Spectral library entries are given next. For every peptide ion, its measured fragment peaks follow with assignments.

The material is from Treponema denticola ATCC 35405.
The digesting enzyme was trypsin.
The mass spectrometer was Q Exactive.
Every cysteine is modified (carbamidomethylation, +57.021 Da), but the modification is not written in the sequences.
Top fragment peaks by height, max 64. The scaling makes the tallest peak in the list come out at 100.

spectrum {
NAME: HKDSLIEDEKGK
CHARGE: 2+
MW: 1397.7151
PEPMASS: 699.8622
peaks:
129.102; 100 (y1-H2O)
130.086; 5 (y1-NH3)
138.066; 3
147.113; 10 (y1)
155.093; 3
169.097; 3
175.119; 17
186.124; 5 (y2-H2O)
203.085; 3
204.135; 18 (y2)
223.156; 11
230.150; 8
240.134; 10
248.151; 9 (b2-H2O)
249.098; 8
251.150; 18
256.129; 3
258.145; 5
266.162; 12 (b2)
267.109; 8
297.192; 3
314.216; 3 (y3-H2O)
318.178; 3
332.229; 11 (y3)
343.235; 5
345.224; 5
363.175; 2 (b3-H2O)
377.194; 5
380.193; 6
395.205; 8
408.187; 4
443.260; 6 (y4-H2O)
461.273; 14 (y4)
473.271; 6
480.226; 4
508.288; 5
536.790; 4
562.777; 5
571.781; 23
576.303; 14 (y5)
581.304; 4 (b5)
636.306; 4
651.365; 18
663.343; 31
682.339; 4
687.329; 4 (y6-H2O)
694.389; 2 (b6)
705.339; 4 (y6)
716.404; 4
778.369; 13
844.464; 7
875.387; 6
892.410; 46
938.455; 5 (b8)
959.496; 13
987.478; 2
988.465; 4
1005.493; 36
1018.543; 4 (y9)
1067.495; 4 (b9)
1072.569; 13
1133.570; 11 (y10)
1142.556; 7
1271.595; 4
}
Conf.: secure

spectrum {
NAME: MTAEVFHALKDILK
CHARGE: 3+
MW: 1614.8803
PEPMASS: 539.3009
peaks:
120.081; 50 (immonium F)
129.102; 48 (y1-H2O)
130.086; 32 (y1-NH3)
133.043; 5
145.097; 23
147.113; 43 (y1)
155.082; 10
160.079; 100
173.092; 40
175.119; 5
183.112; 5
191.118; 21
199.180; 9
201.087; 32
201.123; 15
205.100; 32 (a2)
209.104; 15
211.144; 5
215.085; 10 (b2-H2O)
219.113; 5
229.118; 8
233.095; 13 (b2)
242.186; 6 (y2-H2O)
257.139; 6
260.197; 24 (y2)
285.134; 16
286.120; 6 (b3-H2O)
300.155; 13 (AEV internal)
302.135; 29 (TAE internal)
304.176; 5
322.187; 6 (HAL internal)
356.172; 13 (FHA internal)
357.214; 9 (LKD internal)
373.281; 9 (y3)
384.204; 6 (VFH internal)
401.204; 6 (TAEV internal)
428.251; 9 (ALKD internal)
455.242; 5 (VFHA internal)
469.299; 16 (y8++)
470.295; 5 (y4-H2O)
488.309; 10 (y4)
506.266; 6
541.334; 9
542.828; 5 (y9++)
547.297; 6
556.286; 6 (b10-NH3++)
565.306; 6
584.282; 11
616.406; 8 (y5)
654.419; 5
655.319; 10
678.393; 9
694.370; 5
712.380; 7
729.486; 13 (y6)
756.362; 7
768.403; 5
791.481; 8
800.524; 21 (y7)
825.463; 8
937.583; 15 (y8)
938.560; 7
1011.528; 7
1084.643; 7 (y9)
}
Conf.: secure

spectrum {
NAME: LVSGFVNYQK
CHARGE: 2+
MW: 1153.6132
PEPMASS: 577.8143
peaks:
120.081; 38 (immonium F)
129.102; 46 (y1-H2O)
130.086; 9 (y1-NH3)
136.076; 18 (immonium Y)
147.113; 14 (y1)
157.133; 2
159.077; 9
171.113; 2
175.119; 5
181.097; 2
185.092; 2
185.165; 100 (a2)
187.108; 2 (VS internal)
197.129; 3
201.069; 5
201.124; 4
213.088; 4
213.160; 21 (b2)
214.119; 8 (VN internal)
215.139; 5
219.149; 2
229.064; 2
229.118; 9
230.113; 7
240.135; 6
244.093; 6
246.091; 5
250.119; 6 (NY-CO internal)
257.161; 7 (y2-H2O)
258.144; 13 (y2-NH3)
275.172; 10 (y2)
278.115; 7 (NY internal)
292.129; 33 (YQ internal)
307.144; 6
327.203; 5
354.167; 4
361.188; 2 (FVN internal)
363.202; 5
373.185; 4
377.183; 4 (VNY internal)
387.151; 4
389.145; 4
391.199; 5 (y6-NH3++)
403.198; 4
406.172; 6 (NYQ internal)
438.235; 16 (y3)
455.296; 5
460.219; 2
473.308; 12
488.216; 5
505.240; 4 (VNYQ internal)
535.255; 6 (y4-NH3)
536.248; 2
552.204; 2
552.279; 14 (y4)
651.357; 9
668.303; 7
700.411; 2
771.507; 4
798.412; 4 (y6)
855.439; 4 (y7)
912.495; 4
942.469; 17 (y8)
1113.698; 2
}
Conf.: secure

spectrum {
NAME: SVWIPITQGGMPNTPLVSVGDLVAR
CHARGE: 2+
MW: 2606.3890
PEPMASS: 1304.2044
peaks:
130.065; 2
132.081; 3
138.055; 3
159.092; 100 (immonium W)
159.111; 8 (a2)
175.119; 9 (y1)
183.149; 14 (IP-CO internal)
187.087; 9
187.108; 15 (b2)
211.144; 13 (IP internal)
212.103; 4 (PN internal)
230.113; 3 (TQ internal)
243.109; 2 (QGG internal)
246.156; 6 (y2)
255.149; 2
256.129; 2
272.175; 13 (WI-CO internal)
294.181; 7 (PIT-H2O internal)
300.170; 5 (WI internal)
312.191; 9 (PIT internal)
313.151; 5 (PNT internal)
328.165; 6
329.218; 3
344.155; 2 (TQGG internal)
345.224; 3 (y3)
355.173; 2 (b3-H2O)
373.186; 53 (b3)
399.196; 3
422.240; 3
440.251; 7 (PITQ internal)
457.185; 2
458.309; 30 (y4)
475.196; 2
486.271; 7 (b4)
497.272; 3 (PITQG internal)
536.282; 3
554.295; 4 (PITQGG internal)
571.320; 2
573.336; 2 (y5)
583.324; 2 (b5)
609.335; 11
630.356; 8 (y6)
657.340; 2
667.316; 3
668.298; 2
685.333; 5
729.427; 4 (y7)
816.457; 15 (y8)
915.526; 4 (y9)
1125.662; 19 (y11)
1226.711; 4 (y12)
1340.751; 2 (y13)
1419.789; 2 (y14-H2O)
1420.783; 3 (y14-NH3)
1437.805; 49 (y14)
1568.845; 3 (y15)
1625.870; 5 (y16)
1682.889; 14 (y17)
1793.927; 3 (y18-NH3)
1810.949; 3 (y18)
1911.997; 6 (y19)
2105.107; 3 (y21-NH3)
2122.129; 20 (y21)
2124.085; 3
}
Conf.: secure

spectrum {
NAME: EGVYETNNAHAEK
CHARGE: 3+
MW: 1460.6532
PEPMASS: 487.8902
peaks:
120.081; 8
129.102; 39 (y1-H2O)
130.050; 4
130.087; 17 (y1-NH3)
136.076; 100 (immonium Y)
140.071; 5
141.066; 6
147.044; 4
147.113; 20 (y1)
155.082; 35
158.093; 4 (NA-CO internal)
159.076; 2 (a2)
169.061; 17 (b2-H2O)
173.092; 19
175.119; 9
183.077; 22
185.092; 4
186.087; 10 (NA internal)
187.072; 10 (b2)
201.088; 9
202.087; 5
209.104; 9 (AH internal)
213.088; 2
216.098; 2 (TN internal)
233.164; 2
235.144; 2
240.134; 14
258.145; 10 (a3)
265.119; 17 (YE-CO internal)
276.155; 5 (y2)
293.114; 9 (YE internal)
297.119; 7
312.120; 6
320.136; 2 (HAE-H2O internal)
323.141; 4
338.148; 3 (HAE internal)
347.194; 10 (y3)
389.239; 5
403.202; 2
409.188; 2
442.715; 2 (y8++)
466.242; 2 (y4-H2O)
473.746; 4
484.253; 10 (y4)
498.227; 4 (y9-H2O++)
510.312; 3
517.336; 4
538.238; 2
555.290; 6 (y5)
600.296; 2
632.358; 2
637.270; 2
640.297; 2
669.335; 5 (y6)
671.338; 2
720.308; 2
746.404; 6
766.355; 2 (y7-NH3)
783.371; 7 (y7)
875.450; 4
876.441; 2
884.428; 9 (y8)
885.416; 4
946.487; 5
}
Conf.: secure

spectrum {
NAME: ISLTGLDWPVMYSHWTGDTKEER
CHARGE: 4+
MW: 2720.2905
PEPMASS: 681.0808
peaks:
120.081; 10
129.102; 20
130.065; 17
131.081; 5 (TG-CO internal)
132.081; 13
136.076; 14 (immonium Y)
142.123; 6
143.118; 19 (GL-CO internal)
159.077; 15 (TG internal)
159.091; 100 (immonium W)
169.133; 40 (PV-CO internal)
170.060; 7
171.113; 12 (GL internal)
173.128; 58 (a2)
175.119; 23 (y1)
183.113; 13 (b2-H2O)
187.087; 6
187.144; 11 (LT-CO internal)
197.128; 42 (PV internal)
201.123; 39 (b2)
215.139; 10 (LT internal)
225.098; 13 (SH internal)
229.118; 5 (LD internal)
254.150; 13 (LTG-H2O internal)
267.116; 6
272.160; 11 (LTG internal)
274.119; 16 (DW-CO internal)
284.104; 5
284.161; 5 (SLT-H2O internal)
286.139; 15 (GLD internal)
296.154; 5
296.198; 11 (b3-H2O)
302.114; 13 (DW internal)
302.170; 8 (SLT internal)
304.161; 30 (y2)
323.172; 6
324.144; 8 (HW internal)
328.169; 18 (PVM internal)
331.677; 6 (y5++)
341.182; 12
369.176; 5 (KEE-H2O internal)
387.187; 22 (KEE internal)
433.204; 13 (y3)
454.266; 6 (b5-H2O)
491.221; 6
561.303; 6 (y4)
629.794; 12 (y10++)
662.347; 38 (y5)
673.309; 8 (y11++)
687.331; 6
715.323; 8 (PVMYSH internal)
754.841; 8 (y12++)
820.361; 18 (y13++)
834.394; 24 (y7)
869.897; 8 (y14++)
901.402; 6
918.422; 31 (y15++)
935.442; 45 (y8)
1011.460; 5 (y16++)
1121.521; 41 (y9)
1258.581; 17 (y10)
1345.611; 17 (y11)
1508.673; 9 (y12)
1639.721; 6 (y13)
}
Conf.: secure